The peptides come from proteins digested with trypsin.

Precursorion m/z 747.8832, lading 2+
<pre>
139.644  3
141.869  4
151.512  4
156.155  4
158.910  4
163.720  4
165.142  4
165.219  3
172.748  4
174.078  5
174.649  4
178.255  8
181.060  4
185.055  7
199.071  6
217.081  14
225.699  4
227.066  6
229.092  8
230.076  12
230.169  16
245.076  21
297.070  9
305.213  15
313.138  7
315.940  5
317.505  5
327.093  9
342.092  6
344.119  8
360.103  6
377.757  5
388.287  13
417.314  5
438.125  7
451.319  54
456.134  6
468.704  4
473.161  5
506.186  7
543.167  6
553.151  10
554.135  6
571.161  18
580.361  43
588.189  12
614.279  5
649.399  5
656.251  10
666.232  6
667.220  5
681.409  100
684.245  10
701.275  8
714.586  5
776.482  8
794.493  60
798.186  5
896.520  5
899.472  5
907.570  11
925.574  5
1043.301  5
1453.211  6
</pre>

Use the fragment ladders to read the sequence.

The precursor, m/z 747.8832 with charge state 2+, has neutral mass 1493.752 Da.

y series from the C-terminal end, starting value H2O + H+ (19.018):
y1 451.319: +432.301 = K(+304.21)
y2 580.361: +129.042 = E
y3 681.409: +101.048 = T
y4 794.493: +113.084 = L/I
y5 907.570: +113.077 = L/I
MH+ minus the last y ion: 587.19 = an open gap

The b-ion series, read from the N-terminus, with a start of 1.007 (one proton):
b2 245.076: +244.069 = a gap consistent with D + E, or M(+15.99) + P
b3 360.103: +115.027 = D
b5 588.189: +228.086 = a gap consistent with M + P, or N + N
b6 701.275: +113.086 = L/I

That gives [gap 244.069]D[gap 228.086]LLTEK[TMTpro]; these steps do not settle the rest. L is written for L/I.

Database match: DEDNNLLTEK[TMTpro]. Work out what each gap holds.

244.069: DE, 244.070 by calculation
228.086: NN, 228.086 by calculation
Calculated mass 1493.753 Da; observed 1493.752 Da.

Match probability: 99%
Peak labels:
* 217.081 = a2
* 227.066 = b2-H2O
* 229.092 = internal-NN
* 230.076 = internal-DN
* 245.076 = b2
* 305.213 = whole tag
* 342.092 = b3-H2O
* 344.119 = internal-DNN
* 360.103 = b3
* 451.319 = y1
* 456.134 = b4-H2O
* 473.161 = internal-EDNN
* 571.161 = b5-NH3
* 580.361 = y2
* 588.189 = b5
* 681.409 = y3
* 684.245 = b6-NH3
* 701.275 = b6
* 776.482 = y4-H2O
* 794.493 = y4
* 907.570 = y5